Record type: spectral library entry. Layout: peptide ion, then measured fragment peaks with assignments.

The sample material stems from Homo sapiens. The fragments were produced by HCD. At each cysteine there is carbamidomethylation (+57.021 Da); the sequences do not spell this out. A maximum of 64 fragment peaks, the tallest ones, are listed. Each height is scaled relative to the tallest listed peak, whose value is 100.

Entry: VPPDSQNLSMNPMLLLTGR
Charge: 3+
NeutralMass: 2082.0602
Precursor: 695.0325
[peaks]
104.0537=21.6 [immonium M] 120.0816=16.7 153.1031=11.1
154.0871=23.2 169.1343=26.2 [a2] 175.1203=17.7 [y1]
182.0822=66.1 183.1505=11.7 197.1294=20.0 [b2]
199.1813=8.9 201.1066=16.3 [internal-PM-CO] 201.1247=11.1 [internal-LS]
207.0804=9.4 211.1449=11.0 229.1009=21.5 [internal-PM]
232.1422=14.9 [y2] 233.1655=8.3 235.0757=15.9
246.0923=16.2 [internal-MN] 272.1735=65.4 285.1284=25.6
313.1232=100.0 333.1245=10.5 [internal-SMN] 333.1891=33.3 [y3]
342.1856=12.1 [internal-PML] 371.2413=8.5 446.2739=52.8 [y4]
450.7722=38.5 [y8(2+)] 452.2169=7.9 460.1921=73.9
461.1890=21.8 485.2841=9.2 490.7661=12.1
559.3594=64.9 [y5] 573.2740=20.1 578.3577=15.7
586.3315=10.7 592.2770=9.2 624.3043=11.1 [b6]
641.3031=14.8 672.4445=79.5 [y6] 686.3846=9.1
700.3781=34.2 738.3420=18.4 [b7] 745.4487=11.3
752.3600=11.1 782.4204=11.6 799.4470=69.2
803.4831=22.1 [y7] 851.4291=18.3 [b8] 900.5363=85.2 [y8]
912.5330=37.4 920.4542=22.1 [b9-H2O] 921.4432=12.9 [b9-NH3]
938.4577=21.4 [b9] 945.5701=17.0 1014.5819=16.3 [y9]
1059.5970=15.8 1069.4938=5.0 [b10] 1084.4821=4.9
1155.6946=9.1 1166.5172=8.9 [b11-NH3] 1183.5522=19.0 [b11]
1184.5381=11.8
$$$$
Chance of being right: 0.99

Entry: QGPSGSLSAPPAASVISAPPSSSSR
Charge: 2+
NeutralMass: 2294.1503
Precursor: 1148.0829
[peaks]
138.0550=10.0 168.0657=4.9 175.1188=7.6 [y1]
186.0763=4.4 204.0865=9.6 216.0979=4.2
276.1664=6.6 288.2031=2.5 298.1758=4.2
335.1341=3.5 337.1872=5.3 [internal-APPA] 366.1385=3.9
392.1567=12.7 410.1672=3.8 [b5-NH3] 424.2199=4.2 [internal-PPAAS]
452.1988=4.8 456.2098=5.9 [internal-PPSSS] 479.1890=16.6
497.1978=8.4 [b6-NH3] 564.2775=4.0 582.2888=3.9
592.2716=9.1 609.2996=6.9 [b7-H2O] 615.2620=5.0
620.3008=6.7 [y6] 627.3106=6.4 [b7] 636.3720=9.0
661.2946=4.0 679.3033=5.1 696.3253=7.3 [b8-H2O]
700.3241=4.7 [y7-NH3] 717.3522=82.5 [y7] 732.3344=4.6
749.3597=11.5 750.3452=7.4 755.8953=31.4 [y16(2+)]
767.3665=17.7 [b9-H2O] 769.4225=20.4 776.4299=4.4
785.3796=16.7 [b9] 788.3885=10.7 [y8] 794.4387=4.3
875.4211=23.5 [y9] 912.4600=7.1 978.9673=17.3
988.5046=11.5 [y10] 1048.4938=5.5 1087.5697=4.9 [y11]
1131.4766=2.4 1139.0779=19.9 [precursor-H2O(2+)] 1140.5664=6.2
1174.6051=9.0 [y12] 1245.6448=8.0 [y13] 1413.7412=9.4 [y15]
1414.7274=5.6 1510.7871=100.0 [y16] 1526.7417=11.7
1578.8024=3.8 [b18] 1581.8286=12.7 [y17] 1613.7766=5.9
1630.8385=13.2 1668.8572=13.2 [y18] 1781.9320=2.5 [y19]
1823.8981=6.3
$$$$
Chance of being right: 0.99